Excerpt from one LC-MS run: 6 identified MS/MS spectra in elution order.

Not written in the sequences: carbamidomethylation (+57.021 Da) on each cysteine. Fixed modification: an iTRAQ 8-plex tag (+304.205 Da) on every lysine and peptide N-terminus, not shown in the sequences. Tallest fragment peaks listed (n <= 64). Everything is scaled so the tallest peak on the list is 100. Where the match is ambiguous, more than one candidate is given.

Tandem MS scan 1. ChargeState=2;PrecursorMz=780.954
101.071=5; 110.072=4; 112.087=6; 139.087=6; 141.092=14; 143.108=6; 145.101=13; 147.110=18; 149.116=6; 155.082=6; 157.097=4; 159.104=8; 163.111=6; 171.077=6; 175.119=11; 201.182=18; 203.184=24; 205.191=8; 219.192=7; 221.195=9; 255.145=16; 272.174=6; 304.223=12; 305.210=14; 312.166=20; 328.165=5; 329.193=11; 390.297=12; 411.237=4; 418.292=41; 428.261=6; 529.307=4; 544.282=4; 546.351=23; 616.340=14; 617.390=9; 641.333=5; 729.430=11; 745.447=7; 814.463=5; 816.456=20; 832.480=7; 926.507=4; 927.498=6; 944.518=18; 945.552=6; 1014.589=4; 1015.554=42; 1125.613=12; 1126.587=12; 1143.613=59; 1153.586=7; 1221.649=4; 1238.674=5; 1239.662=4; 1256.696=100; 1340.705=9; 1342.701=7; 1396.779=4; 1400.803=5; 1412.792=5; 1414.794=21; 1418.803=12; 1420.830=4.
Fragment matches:
101.071 → immonium Q
112.087 → immonium R-NH3
155.082 → internal GP
157.097 → internal VG
175.119 → y_1
255.145 → y_2-NH3
272.174 → y_2
305.210 → tag ion
312.166 → y_3-NH3
329.193 → y_3
390.297 → a_1
411.237 → y_4-NH3
418.292 → b_1
428.261 → y_4
529.307 → y_5
546.351 → b_2
616.340 → y_6
617.390 → b_3
729.430 → y_7
745.447 → b_4
814.463 → b_5-H2O
816.456 → y_8
832.480 → b_5
926.507 → y_9-H2O
927.498 → y_9-NH3
944.518 → y_9
945.552 → b_6
1014.589 → b_7-H2O
1015.554 → y_10
1125.613 → y_11-H2O
1126.587 → y_11-NH3
1143.613 → y_11
Top hit: LQAQSLSTVGPR
Confidence in the match: 99%

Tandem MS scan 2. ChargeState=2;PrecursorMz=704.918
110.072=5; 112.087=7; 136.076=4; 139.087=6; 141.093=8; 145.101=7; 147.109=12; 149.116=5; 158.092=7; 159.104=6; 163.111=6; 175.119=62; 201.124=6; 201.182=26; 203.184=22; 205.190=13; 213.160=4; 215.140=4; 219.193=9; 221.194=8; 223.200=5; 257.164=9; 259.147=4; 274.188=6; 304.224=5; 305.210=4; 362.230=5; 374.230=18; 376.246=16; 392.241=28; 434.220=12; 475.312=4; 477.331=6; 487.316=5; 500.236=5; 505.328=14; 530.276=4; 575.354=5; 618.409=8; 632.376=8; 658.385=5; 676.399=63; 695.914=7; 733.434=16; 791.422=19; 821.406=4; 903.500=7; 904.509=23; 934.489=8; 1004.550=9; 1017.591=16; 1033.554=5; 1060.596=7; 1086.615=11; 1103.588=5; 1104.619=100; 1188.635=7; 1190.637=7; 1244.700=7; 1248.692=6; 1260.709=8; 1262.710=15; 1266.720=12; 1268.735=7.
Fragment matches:
112.087 → immonium R-NH3
158.092 → y_1-NH3
175.119 → y_1
213.160 → internal IV
215.140 → internal TI
257.164 → y_2-NH3
274.188 → y_2
305.210 → tag ion
392.241 → b_1
477.331 → a_2
487.316 → b_2-H2O
505.328 → b_2
575.354 → y_5
618.409 → b_3
658.385 → y_6-H2O
676.399 → y_6
695.914 → prec-H2O++
733.434 → b_4
791.422 → y_7
903.500 → b_6-H2O
904.509 → y_8
1004.550 → b_7-H2O
1017.591 → y_9
Top hit: SIIDTSTIVR
Confidence in the match: 99%

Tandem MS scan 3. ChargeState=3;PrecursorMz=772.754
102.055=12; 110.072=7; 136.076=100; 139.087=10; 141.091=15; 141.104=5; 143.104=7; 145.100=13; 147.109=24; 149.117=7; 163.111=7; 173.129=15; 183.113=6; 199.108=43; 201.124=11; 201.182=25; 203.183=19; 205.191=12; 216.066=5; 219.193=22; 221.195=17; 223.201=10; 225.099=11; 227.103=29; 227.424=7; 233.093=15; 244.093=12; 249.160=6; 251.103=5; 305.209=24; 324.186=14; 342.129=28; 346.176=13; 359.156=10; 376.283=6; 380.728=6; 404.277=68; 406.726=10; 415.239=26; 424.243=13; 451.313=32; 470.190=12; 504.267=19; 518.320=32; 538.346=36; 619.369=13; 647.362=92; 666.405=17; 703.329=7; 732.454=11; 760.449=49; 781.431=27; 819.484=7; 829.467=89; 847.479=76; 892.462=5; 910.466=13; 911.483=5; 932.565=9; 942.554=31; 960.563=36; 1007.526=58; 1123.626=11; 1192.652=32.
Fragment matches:
102.055 → immonium E
136.076 → immonium Y
199.108 → internal PE-CO
227.103 → internal PE
233.093 → internal YS-H2O
244.093 → internal NE
251.103 → internal YS
305.209 → tag ion
342.129 → internal PED
376.283 → a_1
404.277 → b_1
451.313 → y_1
504.267 → y_6++
518.320 → b_2
538.346 → y_2
619.369 → a_3
647.362 → b_3
666.405 → y_3
732.454 → a_4
760.449 → b_4
781.431 → y_4
819.484 → a_5
829.467 → b_5-H2O
847.479 → b_5
892.462 → y_5-H2O
910.466 → y_5
932.565 → a_6
942.554 → b_6-H2O
960.563 → b_6
1007.526 → y_6
1123.626 → b_7
1192.652 → b_8-H2O
Top hit: VNELSLYSVPEDQSK
Confidence in the match: 99%

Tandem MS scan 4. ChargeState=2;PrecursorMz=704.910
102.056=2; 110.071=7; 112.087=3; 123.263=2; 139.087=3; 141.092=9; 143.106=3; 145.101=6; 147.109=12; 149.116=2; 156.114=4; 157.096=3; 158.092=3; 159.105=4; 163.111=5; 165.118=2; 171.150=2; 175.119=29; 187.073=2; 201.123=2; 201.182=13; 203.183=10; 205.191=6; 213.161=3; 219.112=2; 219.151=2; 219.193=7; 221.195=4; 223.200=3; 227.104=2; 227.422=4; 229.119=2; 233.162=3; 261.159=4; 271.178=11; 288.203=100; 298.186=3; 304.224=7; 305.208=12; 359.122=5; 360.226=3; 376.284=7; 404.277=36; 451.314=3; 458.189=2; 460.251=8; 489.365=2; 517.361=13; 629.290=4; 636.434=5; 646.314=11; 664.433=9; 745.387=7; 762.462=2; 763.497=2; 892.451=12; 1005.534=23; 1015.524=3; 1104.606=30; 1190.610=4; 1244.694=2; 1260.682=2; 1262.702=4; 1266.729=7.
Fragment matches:
102.056 → immonium E
112.087 → immonium R-NH3
157.096 → internal VG
158.092 → y_1-NH3
175.119 → y_1
187.073 → internal GE
201.123 → internal DI-CO
229.119 → internal DI
261.159 → internal LF
271.178 → y_2-NH3
288.203 → y_2
359.122 → internal GEGD
360.226 → internal LFV
376.284 → a_1
404.277 → b_1
460.251 → y_4
489.365 → a_2
517.361 → b_2
629.290 → y_6-NH3
636.434 → a_3
646.314 → y_6
664.433 → b_3
745.387 → y_7
763.497 → b_4
892.451 → y_8
1005.534 → y_9
Top hit: VLFVGEGDIR
Confidence in the match: 99%

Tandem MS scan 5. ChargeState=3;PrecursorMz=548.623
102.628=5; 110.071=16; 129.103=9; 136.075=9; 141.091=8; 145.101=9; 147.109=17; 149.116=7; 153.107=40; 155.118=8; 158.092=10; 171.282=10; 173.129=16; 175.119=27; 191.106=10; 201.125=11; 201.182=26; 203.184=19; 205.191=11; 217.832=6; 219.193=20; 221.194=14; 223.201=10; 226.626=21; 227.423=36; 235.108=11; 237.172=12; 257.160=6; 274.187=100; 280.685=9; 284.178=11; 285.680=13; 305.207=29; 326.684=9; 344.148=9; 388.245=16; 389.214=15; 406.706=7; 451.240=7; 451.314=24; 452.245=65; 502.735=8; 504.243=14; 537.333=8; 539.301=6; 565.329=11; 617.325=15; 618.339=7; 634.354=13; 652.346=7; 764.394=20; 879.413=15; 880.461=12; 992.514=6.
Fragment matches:
158.092 → y_1-NH3
175.119 → y_1
257.160 → y_2-NH3
274.187 → y_2
344.148 → internal LDD
389.214 → y_3
452.245 → b_1
504.243 → y_4
537.333 → a_2
565.329 → b_2
617.325 → y_5
634.354 → b_3-H2O
764.394 → y_6
879.413 → y_7
880.461 → b_5
992.514 → y_8
Top hit: M[+15.9949]LSLDFLDDVR
Confidence in the match: 99%

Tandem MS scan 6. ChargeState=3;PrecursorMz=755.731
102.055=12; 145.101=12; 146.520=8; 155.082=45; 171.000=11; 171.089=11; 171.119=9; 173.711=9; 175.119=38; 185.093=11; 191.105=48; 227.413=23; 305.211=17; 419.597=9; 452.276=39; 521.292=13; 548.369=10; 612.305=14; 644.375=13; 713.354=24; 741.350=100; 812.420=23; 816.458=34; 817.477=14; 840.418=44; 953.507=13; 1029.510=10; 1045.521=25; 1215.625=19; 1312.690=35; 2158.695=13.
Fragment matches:
102.055 → immonium E
155.082 → internal PG
175.119 → y_1
305.211 → tag ion
452.276 → b_1
612.305 → b_2
644.375 → y_5
713.354 → a_3
741.350 → b_3
812.420 → a_4
816.458 → y_7
840.418 → b_4
953.507 → b_5
1045.521 → y_9
1215.625 → y_11
1312.690 → y_12
Top hit: FCEVIPGLNDTAENLLR
Confidence in the match: 99%

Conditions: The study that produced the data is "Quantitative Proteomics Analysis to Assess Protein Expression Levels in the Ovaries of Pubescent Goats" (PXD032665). The sample is from Capra hircus. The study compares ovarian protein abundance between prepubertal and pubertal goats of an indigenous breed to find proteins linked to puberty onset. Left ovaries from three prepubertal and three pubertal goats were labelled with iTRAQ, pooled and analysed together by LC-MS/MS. Conditions of this sample: strain: Anhui white goat; material: ovary; itraq mix: prepubertal and pubertal ovaries. The sample was digested using trypsin. These spectra were measured on Q Exactive HF.